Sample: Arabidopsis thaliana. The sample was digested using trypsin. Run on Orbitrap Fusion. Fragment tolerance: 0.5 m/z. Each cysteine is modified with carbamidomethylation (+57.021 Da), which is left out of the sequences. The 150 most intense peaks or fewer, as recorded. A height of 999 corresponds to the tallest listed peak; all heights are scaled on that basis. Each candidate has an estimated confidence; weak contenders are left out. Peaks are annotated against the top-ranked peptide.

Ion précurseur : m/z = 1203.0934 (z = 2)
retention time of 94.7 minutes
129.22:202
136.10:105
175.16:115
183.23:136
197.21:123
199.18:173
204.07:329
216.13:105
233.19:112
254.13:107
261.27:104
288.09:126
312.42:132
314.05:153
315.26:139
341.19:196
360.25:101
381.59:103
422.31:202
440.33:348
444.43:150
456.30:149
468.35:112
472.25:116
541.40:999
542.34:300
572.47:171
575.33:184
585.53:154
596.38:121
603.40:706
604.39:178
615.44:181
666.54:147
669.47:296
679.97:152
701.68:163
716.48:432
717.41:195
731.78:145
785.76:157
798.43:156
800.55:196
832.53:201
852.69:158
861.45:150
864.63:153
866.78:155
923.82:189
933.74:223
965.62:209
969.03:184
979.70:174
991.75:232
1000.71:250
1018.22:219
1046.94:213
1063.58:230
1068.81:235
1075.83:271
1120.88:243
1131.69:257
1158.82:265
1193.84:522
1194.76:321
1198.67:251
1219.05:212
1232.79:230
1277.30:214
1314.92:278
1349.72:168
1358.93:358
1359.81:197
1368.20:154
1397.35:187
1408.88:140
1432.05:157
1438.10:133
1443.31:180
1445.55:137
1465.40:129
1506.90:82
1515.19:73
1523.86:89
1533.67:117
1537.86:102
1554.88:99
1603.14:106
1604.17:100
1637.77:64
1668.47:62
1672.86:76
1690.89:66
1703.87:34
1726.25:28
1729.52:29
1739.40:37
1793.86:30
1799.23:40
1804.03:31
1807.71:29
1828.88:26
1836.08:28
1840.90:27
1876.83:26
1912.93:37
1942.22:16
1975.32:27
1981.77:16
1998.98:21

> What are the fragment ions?
y(4) 444.43; y(5) 541.40; y(6) 669.47; y(7) 832.53; y(9) 1075.83; y(11) 1358.93; y(11)^2 679.97; b(4) 440.33; b(5) 603.40; b(6) 716.48; y(8)-H2O 1000.71; y(14)-NH3 1672.86; b(4)-H2O 422.31; a(2) 183.23; a(5) 575.33; parent-H2O^2 1193.84; imm(Y) 136.10; y(5) M+1 542.34; b(5) M+1 604.39; b(6) M+1 717.41; y(11) M+1 1359.81

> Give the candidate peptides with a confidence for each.
[Gln->pyro-Glu]-QVTQYISDEPWGWYKPPSKL
Confidence in the match: confident
Could also be: none